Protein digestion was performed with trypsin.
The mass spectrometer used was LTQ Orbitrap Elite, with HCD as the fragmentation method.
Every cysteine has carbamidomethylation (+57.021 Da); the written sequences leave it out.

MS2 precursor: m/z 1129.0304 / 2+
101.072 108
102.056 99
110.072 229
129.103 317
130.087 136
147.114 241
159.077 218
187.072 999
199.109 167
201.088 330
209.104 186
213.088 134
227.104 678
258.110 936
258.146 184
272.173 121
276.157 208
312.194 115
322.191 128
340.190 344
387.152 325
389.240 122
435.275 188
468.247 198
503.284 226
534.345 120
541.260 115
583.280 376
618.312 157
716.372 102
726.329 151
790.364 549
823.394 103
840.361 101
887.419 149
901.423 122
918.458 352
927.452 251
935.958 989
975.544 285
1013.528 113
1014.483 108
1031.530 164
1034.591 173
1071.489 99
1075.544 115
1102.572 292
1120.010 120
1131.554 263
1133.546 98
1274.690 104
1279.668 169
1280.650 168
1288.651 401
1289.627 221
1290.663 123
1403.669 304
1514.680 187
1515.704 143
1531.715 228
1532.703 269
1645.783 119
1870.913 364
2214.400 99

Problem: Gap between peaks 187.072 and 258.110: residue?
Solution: With a residue mass of 71.037, alanine (A) matches the gap of 71.038.

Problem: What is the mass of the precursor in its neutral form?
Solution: (m/z − 1.00728) × 2 = 2256.046 Da.

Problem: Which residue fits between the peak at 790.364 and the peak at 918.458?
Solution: The step is 128.094; lysine (K) has residue mass 128.095 and matches it.

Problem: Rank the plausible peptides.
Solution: {"DAAEPEIQDGEALKGDDNIEK": "secure"}

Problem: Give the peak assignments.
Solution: y(1) 147.114, y(2) 276.157, y(3) 389.240, y(4) 503.284, y(5) 618.312, y(7) 790.364, y(8) 918.458, y(9) 1031.530, y(10) 1102.572, y(12) 1288.651, y(13) 1403.669, y(14) 1531.715, y(16)++ 887.419, y(17) 1870.913, y(17)++ 935.958, b(2) 187.072, b(3) 258.110, b(4) 387.152, b(7) 726.329, y(1)-H2O 129.103, y(1)-NH3 130.087, y(2)-H2O 258.146, y(8)-NH3 901.423, y(9)-H2O 1013.528, y(14)-NH3 1514.680, y(17)-NH3++ 927.452, a(2) 159.077, precursor-H2O++ 1120.010, int. EP-CO 199.109, int. AE 201.088, int. EP 227.104, int. PEI 340.190, int. PEIQ 468.247, imm(Q) 101.072, imm(E) 102.056

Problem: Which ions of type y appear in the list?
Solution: y1, y2, y3, y4, y5, y7, y8, y9, y10, y12, y13, y14, y16 and y17.

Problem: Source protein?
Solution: Slk19p (KER1, Q5ADT0), residues 206 to 226.

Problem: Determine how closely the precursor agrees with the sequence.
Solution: The m/z calculates to 1129.0270, so the error is +3.0 ppm.

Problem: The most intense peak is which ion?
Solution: The peak at m/z 187.072 belongs to b(2), i.e. the first 2 residues (DA), charge 1+.